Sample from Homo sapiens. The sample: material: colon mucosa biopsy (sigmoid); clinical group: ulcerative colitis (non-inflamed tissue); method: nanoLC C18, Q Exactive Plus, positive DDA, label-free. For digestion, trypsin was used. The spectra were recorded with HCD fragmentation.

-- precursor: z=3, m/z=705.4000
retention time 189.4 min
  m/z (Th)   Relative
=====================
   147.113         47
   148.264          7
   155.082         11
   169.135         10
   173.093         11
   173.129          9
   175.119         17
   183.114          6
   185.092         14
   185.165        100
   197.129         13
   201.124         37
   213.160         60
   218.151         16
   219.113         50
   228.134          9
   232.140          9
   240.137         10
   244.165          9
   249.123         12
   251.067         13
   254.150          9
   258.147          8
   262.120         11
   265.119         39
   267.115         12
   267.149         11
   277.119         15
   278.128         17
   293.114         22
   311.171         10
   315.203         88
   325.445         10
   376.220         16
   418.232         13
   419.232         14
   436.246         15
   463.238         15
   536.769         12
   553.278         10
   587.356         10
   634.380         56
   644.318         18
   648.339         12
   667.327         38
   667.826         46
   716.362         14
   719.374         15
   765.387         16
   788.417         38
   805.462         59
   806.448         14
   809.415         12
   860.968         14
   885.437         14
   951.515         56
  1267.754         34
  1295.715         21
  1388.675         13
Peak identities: y1 +K at 147.113 | y2 +A at 218.151 | y3 +P at 315.203 | y12 at 1267.754 | y12^2 at 634.380 | y16^2 at 805.462 | y18^2 +YE at 951.515 | b2 +IV at 213.160 | b3 +Y at 376.220 | y2-NH3 at 201.124 | y17-H2O^2 at 860.968 | a2 at 185.165 | int. AT-H2O at 155.082 | int. AT at 173.093 | int. GGI at 228.134 | int. YE-CO at 265.119 | int. YE at 293.114
What it could be:
1. IVYEGGIDPILRGLMATPAK, 90%
Mods: none | Theoretical neutral mass: 2113.1605 Da | Precursor mass error: +8.3 ppm | Explained intensity: 51% | Protein match: Eosinophil peroxidase (EPX, P11678) | Neutral mass: 2113.178 Da | Order not shown by the fragments: I1-V2, G5-D8, P9-T17